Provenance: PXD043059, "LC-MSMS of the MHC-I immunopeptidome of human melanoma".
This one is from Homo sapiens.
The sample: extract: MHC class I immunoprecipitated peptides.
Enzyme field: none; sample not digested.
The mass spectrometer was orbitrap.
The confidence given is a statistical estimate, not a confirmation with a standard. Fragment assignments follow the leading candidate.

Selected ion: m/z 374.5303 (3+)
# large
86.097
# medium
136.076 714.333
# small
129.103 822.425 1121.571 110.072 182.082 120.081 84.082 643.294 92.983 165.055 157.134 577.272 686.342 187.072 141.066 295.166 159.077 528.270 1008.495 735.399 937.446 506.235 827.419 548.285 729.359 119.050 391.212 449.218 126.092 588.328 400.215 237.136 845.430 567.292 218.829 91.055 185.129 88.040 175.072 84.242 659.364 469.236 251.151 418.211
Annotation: {"182.082": "y1", "295.166": "y2", "588.328": "y4", "735.399": "y5", "822.425": "y6", "469.236": "y7^2", "1008.495": "y8", "185.129": "b2", "827.419": "b7", "157.134": "a2", "1121.571": "precursor", "159.077": "int. AD-CO", "187.072": "int. AD", "251.151": "int. HL", "391.212": "int. SFR", "506.235": "int. DSFR", "528.270": "int. SFRH", "86.097": "imm L/I", "88.040": "imm D", "110.072": "imm H", "120.081": "imm F", "136.076": "imm Y"}
Top hit: LADSFRHLY, secure
Modified residues: none
Calculated monoisotopic mass: 1120.5665 Da
Precursor error: +2.2 ppm
Share of listed intensity explained: 68%
Bond coverage: 7 of 8
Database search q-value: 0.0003
Source protein: DNA repair nuclease/redox regulator APEX1 (APEX1, P27695)
Location: 249-257
Protein's organism: Homo sapiens
Precursor neutral mass: 1120.569 Da
Stretches of unproven order: R6-H7